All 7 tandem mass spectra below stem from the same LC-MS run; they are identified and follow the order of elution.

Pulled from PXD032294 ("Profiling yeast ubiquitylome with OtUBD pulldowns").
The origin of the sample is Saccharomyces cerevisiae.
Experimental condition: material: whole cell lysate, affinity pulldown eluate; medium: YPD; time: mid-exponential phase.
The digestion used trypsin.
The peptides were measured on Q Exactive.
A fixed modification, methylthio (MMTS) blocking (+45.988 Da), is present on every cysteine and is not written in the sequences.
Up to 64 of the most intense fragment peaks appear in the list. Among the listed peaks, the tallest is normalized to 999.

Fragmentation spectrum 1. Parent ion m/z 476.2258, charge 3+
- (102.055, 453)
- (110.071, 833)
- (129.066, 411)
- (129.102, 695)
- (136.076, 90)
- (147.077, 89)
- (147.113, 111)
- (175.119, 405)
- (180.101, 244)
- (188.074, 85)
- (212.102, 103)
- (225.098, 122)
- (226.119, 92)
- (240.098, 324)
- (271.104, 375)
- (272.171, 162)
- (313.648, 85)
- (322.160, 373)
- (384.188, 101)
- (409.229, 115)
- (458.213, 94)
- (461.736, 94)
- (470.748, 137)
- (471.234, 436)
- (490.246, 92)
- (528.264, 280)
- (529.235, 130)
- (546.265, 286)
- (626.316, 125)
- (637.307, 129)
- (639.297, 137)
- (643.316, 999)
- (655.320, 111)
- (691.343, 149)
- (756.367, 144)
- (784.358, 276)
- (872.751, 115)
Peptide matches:
- QRGEPSEPQQDR	90%
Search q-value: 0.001
Protein: Clathrin coat assembly protein AP180B (YAP1802, P53309)
Location: 270-281
Residues whose order the peaks leave open: Q1-E4, P5-S6, Q9-D11
Peak annotations:
- (102.055, 453) (imm E)
- (110.071, 833) (unknown)
- (129.066, 411) (unknown)
- (129.102, 695) (unknown)
- (136.076, 90) (unknown)
- (147.077, 89) (unknown)
- (147.113, 111) (unknown)
- (175.119, 405) (y1)
- (180.101, 244) (unknown)
- (188.074, 85) (unknown)
- (212.102, 103) (unknown)
- (225.098, 122) (unknown)
- (226.119, 92) (unknown)
- (240.098, 324) (unknown)
- (271.104, 375) (unknown)
- (272.171, 162) (unknown)
- (313.648, 85) (y5-NH3++)
- (322.160, 373) (y5++)
- (384.188, 101) (unknown)
- (409.229, 115) (unknown)
- (458.213, 94) (unknown)
- (461.736, 94) (unknown)
- (470.748, 137) (unknown)
- (471.234, 436) (b4)
- (490.246, 92) (unknown)
- (528.264, 280) (unknown)
- (529.235, 130) (y4-NH3)
- (546.265, 286) (y4)
- (626.316, 125) (unknown)
- (637.307, 129) (b6-H2O)
- (639.297, 137) (unknown)
- (643.316, 999) (y5)
- (655.320, 111) (b6)
- (691.343, 149) (unknown)
- (756.367, 144) (a7)
- (784.358, 276) (b7)
- (872.751, 115) (unknown)

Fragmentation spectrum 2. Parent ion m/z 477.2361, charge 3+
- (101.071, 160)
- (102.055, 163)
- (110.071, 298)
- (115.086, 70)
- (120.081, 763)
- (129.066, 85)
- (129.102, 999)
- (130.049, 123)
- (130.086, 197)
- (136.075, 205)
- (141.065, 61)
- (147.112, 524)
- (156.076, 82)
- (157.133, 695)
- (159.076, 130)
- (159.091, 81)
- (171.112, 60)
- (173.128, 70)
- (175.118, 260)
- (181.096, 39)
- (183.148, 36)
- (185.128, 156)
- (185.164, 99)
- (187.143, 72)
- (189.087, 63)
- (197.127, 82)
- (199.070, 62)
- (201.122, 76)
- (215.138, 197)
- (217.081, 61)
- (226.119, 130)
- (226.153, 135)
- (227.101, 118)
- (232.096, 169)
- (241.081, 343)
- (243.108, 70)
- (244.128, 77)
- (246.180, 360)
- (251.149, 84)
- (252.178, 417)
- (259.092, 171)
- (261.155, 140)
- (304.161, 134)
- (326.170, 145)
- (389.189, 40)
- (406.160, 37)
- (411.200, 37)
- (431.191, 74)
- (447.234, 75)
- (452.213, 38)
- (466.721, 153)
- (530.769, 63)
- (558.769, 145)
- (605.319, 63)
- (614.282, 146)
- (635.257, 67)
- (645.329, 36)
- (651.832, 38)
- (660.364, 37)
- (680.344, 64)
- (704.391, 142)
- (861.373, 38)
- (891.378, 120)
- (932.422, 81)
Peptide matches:
- AIEPKDEEAWNK	99%
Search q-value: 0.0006
Protein: D-amino-acid N-acetyltransferase HPA3 (HPA3, P39979)
Location: 18-29
Residues whose order the peaks leave open: A1-I2, P4-K5, D6-A9
Peak annotations:
- (101.071, 160) (unknown)
- (102.055, 163) (imm E)
- (110.071, 298) (unknown)
- (115.086, 70) (unknown)
- (120.081, 763) (unknown)
- (129.066, 85) (unknown)
- (129.102, 999) (y1-H2O)
- (130.049, 123) (unknown)
- (130.086, 197) (y1-NH3)
- (136.075, 205) (unknown)
- (141.065, 61) (unknown)
- (147.112, 524) (y1)
- (156.076, 82) (unknown)
- (157.133, 695) (a2)
- (159.076, 130) (unknown)
- (159.091, 81) (imm W)
- (171.112, 60) (unknown)
- (173.128, 70) (unknown)
- (175.118, 260) (unknown)
- (181.096, 39) (unknown)
- (183.148, 36) (unknown)
- (185.128, 156) (b2)
- (185.164, 99) (unknown)
- (187.143, 72) (unknown)
- (189.087, 63) (unknown)
- (197.127, 82) (unknown)
- (199.070, 62) (unknown)
- (201.122, 76) (unknown)
- (215.138, 197) (unknown)
- (217.081, 61) (unknown)
- (226.119, 130) (unknown)
- (226.153, 135) (unknown)
- (227.101, 118) (unknown)
- (232.096, 169) (unknown)
- (241.081, 343) (unknown)
- (243.108, 70) (unknown)
- (244.128, 77) (y2-NH3)
- (246.180, 360) (unknown)
- (251.149, 84) (unknown)
- (252.178, 417) (unknown)
- (259.092, 171) (unknown)
- (261.155, 140) (y2)
- (304.161, 134) (unknown)
- (326.170, 145) (unknown)
- (389.189, 40) (unknown)
- (406.160, 37) (unknown)
- (411.200, 37) (unknown)
- (431.191, 74) (unknown)
- (447.234, 75) (y3)
- (452.213, 38) (unknown)
- (466.721, 153) (unknown)
- (530.769, 63) (unknown)
- (558.769, 145) (y9++)
- (605.319, 63) (unknown)
- (614.282, 146) (y10-H2O++)
- (635.257, 67) (unknown)
- (645.329, 36) (unknown)
- (651.832, 38) (unknown)
- (660.364, 37) (unknown)
- (680.344, 64) (unknown)
- (704.391, 142) (unknown)
- (861.373, 38) (unknown)
- (891.378, 120) (y7)
- (932.422, 81) (unknown)

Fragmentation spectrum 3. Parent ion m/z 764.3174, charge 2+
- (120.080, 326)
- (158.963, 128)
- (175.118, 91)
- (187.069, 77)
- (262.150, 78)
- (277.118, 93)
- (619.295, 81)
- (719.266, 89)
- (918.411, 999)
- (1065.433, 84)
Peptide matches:
- GEFEM(+15.99)PSDDEISR	99%
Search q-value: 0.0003
Protein: Serine/threonine-protein kinase GIN4 (GIN4, Q12263)
Location: 248-260
Residues whose order the peaks leave open: G1-E2, F3-E4, P6-D8, D9-I11
Peak annotations:
- (120.080, 326) (imm F)
- (158.963, 128) (unknown)
- (175.118, 91) (y1)
- (187.069, 77) (b2)
- (262.150, 78) (y2)
- (277.118, 93) (int. EF)
- (619.295, 81) (y5)
- (719.266, 89) (unknown)
- (918.411, 999) (y8)
- (1065.433, 84) (y9)

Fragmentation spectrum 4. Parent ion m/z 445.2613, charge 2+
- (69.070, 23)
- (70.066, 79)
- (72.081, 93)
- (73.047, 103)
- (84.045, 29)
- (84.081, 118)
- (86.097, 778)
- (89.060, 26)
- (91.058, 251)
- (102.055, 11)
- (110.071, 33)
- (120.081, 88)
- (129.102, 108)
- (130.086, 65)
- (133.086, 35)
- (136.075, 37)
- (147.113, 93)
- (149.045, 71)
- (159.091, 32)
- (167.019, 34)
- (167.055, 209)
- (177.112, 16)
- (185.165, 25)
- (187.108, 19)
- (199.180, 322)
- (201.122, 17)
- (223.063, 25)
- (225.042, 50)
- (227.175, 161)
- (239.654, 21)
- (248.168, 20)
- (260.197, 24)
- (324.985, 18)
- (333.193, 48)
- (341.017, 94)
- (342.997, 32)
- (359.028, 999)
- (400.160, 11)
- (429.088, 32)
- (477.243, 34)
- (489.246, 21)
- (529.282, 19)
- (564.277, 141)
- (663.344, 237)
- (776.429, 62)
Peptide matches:
- ILVSGSWK	99%
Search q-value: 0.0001
Protein: Nicotinate phosphoribosyltransferase (NPT1, P39683)
Location: 119-126
Residues whose order the peaks leave open: G5-S6
Peak annotations:
- (69.070, 23) (unknown)
- (70.066, 79) (unknown)
- (72.081, 93) (imm V)
- (73.047, 103) (unknown)
- (84.045, 29) (unknown)
- (84.081, 118) (imm K-NH3)
- (86.097, 778) (imm L/I)
- (89.060, 26) (unknown)
- (91.058, 251) (unknown)
- (102.055, 11) (unknown)
- (110.071, 33) (unknown)
- (120.081, 88) (unknown)
- (129.102, 108) (y1-H2O)
- (130.086, 65) (y1-NH3)
- (133.086, 35) (unknown)
- (136.075, 37) (unknown)
- (147.113, 93) (y1)
- (149.045, 71) (unknown)
- (159.091, 32) (imm W)
- (167.019, 34) (unknown)
- (167.055, 209) (unknown)
- (177.112, 16) (unknown)
- (185.165, 25) (unknown)
- (187.108, 19) (int. VS)
- (199.180, 322) (a2)
- (201.122, 17) (unknown)
- (223.063, 25) (unknown)
- (225.042, 50) (unknown)
- (227.175, 161) (b2)
- (239.654, 21) (unknown)
- (248.168, 20) (unknown)
- (260.197, 24) (unknown)
- (324.985, 18) (unknown)
- (333.193, 48) (y2)
- (341.017, 94) (unknown)
- (342.997, 32) (unknown)
- (359.028, 999) (unknown)
- (400.160, 11) (unknown)
- (429.088, 32) (unknown)
- (477.243, 34) (y4)
- (489.246, 21) (unknown)
- (529.282, 19) (unknown)
- (564.277, 141) (y5)
- (663.344, 237) (y6)
- (776.429, 62) (y7)

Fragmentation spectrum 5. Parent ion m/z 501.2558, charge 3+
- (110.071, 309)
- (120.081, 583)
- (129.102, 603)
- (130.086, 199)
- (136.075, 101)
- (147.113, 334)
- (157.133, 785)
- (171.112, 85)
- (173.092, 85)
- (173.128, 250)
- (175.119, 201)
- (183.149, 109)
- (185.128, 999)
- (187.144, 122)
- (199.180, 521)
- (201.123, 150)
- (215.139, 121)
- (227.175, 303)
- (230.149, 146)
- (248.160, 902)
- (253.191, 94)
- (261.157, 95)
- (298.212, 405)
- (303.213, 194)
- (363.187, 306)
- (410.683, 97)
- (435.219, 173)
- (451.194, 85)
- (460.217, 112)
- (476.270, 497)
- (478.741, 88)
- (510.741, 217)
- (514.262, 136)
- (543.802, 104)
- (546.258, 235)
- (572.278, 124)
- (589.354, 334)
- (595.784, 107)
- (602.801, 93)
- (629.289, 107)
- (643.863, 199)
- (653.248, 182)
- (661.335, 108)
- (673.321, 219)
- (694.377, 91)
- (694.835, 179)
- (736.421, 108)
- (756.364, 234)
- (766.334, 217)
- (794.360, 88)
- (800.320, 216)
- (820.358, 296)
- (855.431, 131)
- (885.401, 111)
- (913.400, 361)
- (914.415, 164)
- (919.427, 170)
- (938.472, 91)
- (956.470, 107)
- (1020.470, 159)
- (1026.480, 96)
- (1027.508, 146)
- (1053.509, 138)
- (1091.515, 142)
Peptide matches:
- LPTHDSDFIIDTK	99%
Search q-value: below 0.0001
Protein: Increased sodium tolerance protein 2 (IST2, P38250)
Location: 346-358
Residues whose order the peaks leave open: P2-T3, S6-D7
Peak annotations:
- (110.071, 309) (imm H)
- (120.081, 583) (imm F)
- (129.102, 603) (y1-H2O)
- (130.086, 199) (y1-NH3)
- (136.075, 101) (unknown)
- (147.113, 334) (y1)
- (157.133, 785) (unknown)
- (171.112, 85) (unknown)
- (173.092, 85) (y3-H2O++)
- (173.128, 250) (unknown)
- (175.119, 201) (unknown)
- (183.149, 109) (a2)
- (185.128, 999) (unknown)
- (187.144, 122) (unknown)
- (199.180, 521) (unknown)
- (201.123, 150) (unknown)
- (215.139, 121) (unknown)
- (227.175, 303) (unknown)
- (230.149, 146) (y2-H2O)
- (248.160, 902) (y2)
- (253.191, 94) (unknown)
- (261.157, 95) (unknown)
- (298.212, 405) (unknown)
- (303.213, 194) (unknown)
- (363.187, 306) (y3)
- (410.683, 97) (unknown)
- (435.219, 173) (unknown)
- (451.194, 85) (int. PTHD)
- (460.217, 112) (unknown)
- (476.270, 497) (y4)
- (478.741, 88) (unknown)
- (510.741, 217) (unknown)
- (514.262, 136) (unknown)
- (543.802, 104) (unknown)
- (546.258, 235) (b5-H2O)
- (572.278, 124) (unknown)
- (589.354, 334) (y5)
- (595.784, 107) (y10++)
- (602.801, 93) (unknown)
- (629.289, 107) (unknown)
- (643.863, 199) (unknown)
- (653.248, 182) (int. PTHDSD)
- (661.335, 108) (unknown)
- (673.321, 219) (unknown)
- (694.377, 91) (unknown)
- (694.835, 179) (y12++)
- (736.421, 108) (y6)
- (756.364, 234) (unknown)
- (766.334, 217) (b7)
- (794.360, 88) (unknown)
- (800.320, 216) (unknown)
- (820.358, 296) (unknown)
- (855.431, 131) (unknown)
- (885.401, 111) (a8)
- (913.400, 361) (b8)
- (914.415, 164) (unknown)
- (919.427, 170) (unknown)
- (938.472, 91) (y8)
- (956.470, 107) (unknown)
- (1020.470, 159) (unknown)
- (1026.480, 96) (b9)
- (1027.508, 146) (unknown)
- (1053.509, 138) (y9)
- (1091.515, 142) (unknown)

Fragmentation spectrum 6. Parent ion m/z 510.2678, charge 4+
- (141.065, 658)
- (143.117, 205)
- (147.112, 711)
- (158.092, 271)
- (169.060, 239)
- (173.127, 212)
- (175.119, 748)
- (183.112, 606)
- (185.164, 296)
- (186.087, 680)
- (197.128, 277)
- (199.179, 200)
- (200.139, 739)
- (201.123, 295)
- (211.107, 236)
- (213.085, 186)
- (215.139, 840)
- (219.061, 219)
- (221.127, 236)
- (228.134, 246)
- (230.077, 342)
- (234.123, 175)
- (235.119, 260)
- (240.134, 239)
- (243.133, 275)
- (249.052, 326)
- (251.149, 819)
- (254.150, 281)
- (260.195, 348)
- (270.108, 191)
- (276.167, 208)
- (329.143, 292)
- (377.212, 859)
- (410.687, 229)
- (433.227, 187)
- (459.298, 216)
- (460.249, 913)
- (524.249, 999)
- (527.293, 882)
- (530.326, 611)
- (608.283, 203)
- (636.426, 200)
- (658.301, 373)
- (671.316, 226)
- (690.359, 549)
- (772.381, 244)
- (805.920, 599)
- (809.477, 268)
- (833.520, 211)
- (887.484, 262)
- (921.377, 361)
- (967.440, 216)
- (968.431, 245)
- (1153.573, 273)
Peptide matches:
- ANLESLEKEHEDLAAQLK	90%
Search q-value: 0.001
Protein: Intracellular protein transport protein USO1 (USO1, P25386)
Location: 1145-1162
Residues whose order the peaks leave open: A1-N2, L3-E4, S5-K8, E9-H10, E11-L13, A15-Q16
Peak annotations:
- (141.065, 658) (unknown)
- (143.117, 205) (unknown)
- (147.112, 711) (y1)
- (158.092, 271) (a2)
- (169.060, 239) (b2-NH3)
- (173.127, 212) (unknown)
- (175.119, 748) (unknown)
- (183.112, 606) (unknown)
- (185.164, 296) (unknown)
- (186.087, 680) (b2)
- (197.128, 277) (unknown)
- (199.179, 200) (unknown)
- (200.139, 739) (unknown)
- (201.123, 295) (unknown)
- (211.107, 236) (unknown)
- (213.085, 186) (unknown)
- (215.139, 840) (unknown)
- (219.061, 219) (unknown)
- (221.127, 236) (unknown)
- (228.134, 246) (unknown)
- (230.077, 342) (unknown)
- (234.123, 175) (unknown)
- (235.119, 260) (unknown)
- (240.134, 239) (unknown)
- (243.133, 275) (unknown)
- (249.052, 326) (unknown)
- (251.149, 819) (unknown)
- (254.150, 281) (unknown)
- (260.195, 348) (y2)
- (270.108, 191) (unknown)
- (276.167, 208) (unknown)
- (329.143, 292) (unknown)
- (377.212, 859) (unknown)
- (410.687, 229) (unknown)
- (433.227, 187) (unknown)
- (459.298, 216) (y4)
- (460.249, 913) (unknown)
- (524.249, 999) (unknown)
- (527.293, 882) (unknown)
- (530.326, 611) (y5)
- (608.283, 203) (unknown)
- (636.426, 200) (unknown)
- (658.301, 373) (unknown)
- (671.316, 226) (unknown)
- (690.359, 549) (unknown)
- (772.381, 244) (unknown)
- (805.920, 599) (y14++)
- (809.477, 268) (unknown)
- (833.520, 211) (unknown)
- (887.484, 262) (y8)
- (921.377, 361) (unknown)
- (967.440, 216) (unknown)
- (968.431, 245) (unknown)
- (1153.573, 273) (y10)

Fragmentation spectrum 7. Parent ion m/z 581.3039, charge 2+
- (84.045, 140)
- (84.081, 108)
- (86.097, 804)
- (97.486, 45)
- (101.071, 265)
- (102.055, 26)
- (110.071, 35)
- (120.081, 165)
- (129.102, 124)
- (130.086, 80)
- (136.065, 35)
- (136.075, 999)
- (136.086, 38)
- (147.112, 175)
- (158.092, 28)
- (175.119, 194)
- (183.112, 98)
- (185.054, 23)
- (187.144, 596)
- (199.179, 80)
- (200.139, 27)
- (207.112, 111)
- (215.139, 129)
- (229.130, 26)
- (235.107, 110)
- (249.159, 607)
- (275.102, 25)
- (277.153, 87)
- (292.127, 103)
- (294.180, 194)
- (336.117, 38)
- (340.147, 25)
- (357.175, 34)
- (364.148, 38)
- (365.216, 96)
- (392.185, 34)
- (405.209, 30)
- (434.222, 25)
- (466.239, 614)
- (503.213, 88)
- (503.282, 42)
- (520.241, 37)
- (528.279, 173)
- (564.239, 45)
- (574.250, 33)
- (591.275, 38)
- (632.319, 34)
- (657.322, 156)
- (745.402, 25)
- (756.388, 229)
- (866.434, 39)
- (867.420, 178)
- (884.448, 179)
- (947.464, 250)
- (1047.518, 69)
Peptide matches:
- TLSDIENELK	90%
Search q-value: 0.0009
Protein: Nuclear migration protein NUM1 (NUM1, Q00402)
Location: 1593-1602
Residues whose order the peaks leave open: T1-L2, S3-D4, N7-L9
Peak annotations:
- (84.045, 140) (imm E-H2O)
- (84.081, 108) (imm K-NH3)
- (86.097, 804) (imm L/I)
- (97.486, 45) (unknown)
- (101.071, 265) (unknown)
- (102.055, 26) (imm E)
- (110.071, 35) (unknown)
- (120.081, 165) (unknown)
- (129.102, 124) (y1-H2O)
- (130.086, 80) (y1-NH3)
- (136.065, 35) (unknown)
- (136.075, 999) (unknown)
- (136.086, 38) (unknown)
- (147.112, 175) (y1)
- (158.092, 28) (unknown)
- (175.119, 194) (unknown)
- (183.112, 98) (unknown)
- (185.054, 23) (unknown)
- (187.144, 596) (a2)
- (199.179, 80) (unknown)
- (200.139, 27) (unknown)
- (207.112, 111) (unknown)
- (215.139, 129) (b2)
- (229.130, 26) (unknown)
- (235.107, 110) (unknown)
- (249.159, 607) (unknown)
- (275.102, 25) (unknown)
- (277.153, 87) (unknown)
- (292.127, 103) (unknown)
- (294.180, 194) (unknown)
- (336.117, 38) (unknown)
- (340.147, 25) (unknown)
- (357.175, 34) (int. IEN)
- (364.148, 38) (unknown)
- (365.216, 96) (unknown)
- (392.185, 34) (unknown)
- (405.209, 30) (unknown)
- (434.222, 25) (unknown)
- (466.239, 614) (unknown)
- (503.213, 88) (unknown)
- (503.282, 42) (y4)
- (520.241, 37) (unknown)
- (528.279, 173) (unknown)
- (564.239, 45) (unknown)
- (574.250, 33) (unknown)
- (591.275, 38) (unknown)
- (632.319, 34) (y5)
- (657.322, 156) (unknown)
- (745.402, 25) (y6)
- (756.388, 229) (unknown)
- (866.434, 39) (unknown)
- (867.420, 178) (unknown)
- (884.448, 179) (unknown)
- (947.464, 250) (y8)
- (1047.518, 69) (unknown)